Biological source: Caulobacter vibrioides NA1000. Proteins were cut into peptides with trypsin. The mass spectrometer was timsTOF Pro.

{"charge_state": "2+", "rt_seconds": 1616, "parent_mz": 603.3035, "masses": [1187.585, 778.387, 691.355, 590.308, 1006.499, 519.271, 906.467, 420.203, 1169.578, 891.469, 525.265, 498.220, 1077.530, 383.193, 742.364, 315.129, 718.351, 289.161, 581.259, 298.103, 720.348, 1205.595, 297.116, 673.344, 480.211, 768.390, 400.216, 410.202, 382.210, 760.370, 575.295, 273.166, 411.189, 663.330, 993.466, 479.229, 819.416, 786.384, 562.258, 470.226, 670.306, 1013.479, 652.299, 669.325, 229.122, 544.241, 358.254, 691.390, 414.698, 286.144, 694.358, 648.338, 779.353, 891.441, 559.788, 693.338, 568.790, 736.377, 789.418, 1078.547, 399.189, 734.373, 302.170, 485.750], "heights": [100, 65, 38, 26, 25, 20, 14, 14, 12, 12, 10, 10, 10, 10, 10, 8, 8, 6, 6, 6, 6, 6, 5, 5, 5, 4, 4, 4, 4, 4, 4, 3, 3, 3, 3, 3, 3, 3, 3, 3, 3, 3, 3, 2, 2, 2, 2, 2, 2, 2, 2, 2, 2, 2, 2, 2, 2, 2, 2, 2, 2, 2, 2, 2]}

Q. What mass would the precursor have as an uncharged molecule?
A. 1204.592 Da, obtained as 2 × (m/z − 1.00728).

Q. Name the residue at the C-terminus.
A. Arginine [R].

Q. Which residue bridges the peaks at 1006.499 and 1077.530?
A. The residue mass of alanine (A) is 71.037, which matches the gap of 71.031.

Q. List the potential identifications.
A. QADLSTAVMNR
Certainty: high, 99%
Other possibilities: -

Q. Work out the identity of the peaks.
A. 289.161 -> y2, 297.116 -> b3-18, 298.103 -> b3-17, 302.170 -> LST internal, 315.129 -> b3, 410.202 -> b4-18, 411.189 -> b4-17, 420.203 -> y3, 498.220 -> b5-17, 519.271 -> y4, 590.308 -> y5, 669.325 -> b7-18, 670.306 -> b7-17, 673.344 -> y6-18, 691.355 -> y6, 760.370 -> y7-18, 768.390 -> b8-18, 778.387 -> y7, 891.469 -> y8, 1006.499 -> y9, 1013.479 -> b10-18, 1077.530 -> y10, 1205.595 -> prec

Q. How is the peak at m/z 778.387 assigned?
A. The signal at m/z 778.387 corresponds to y7, namely the last 7 residues (STAVMNR), charge 1+.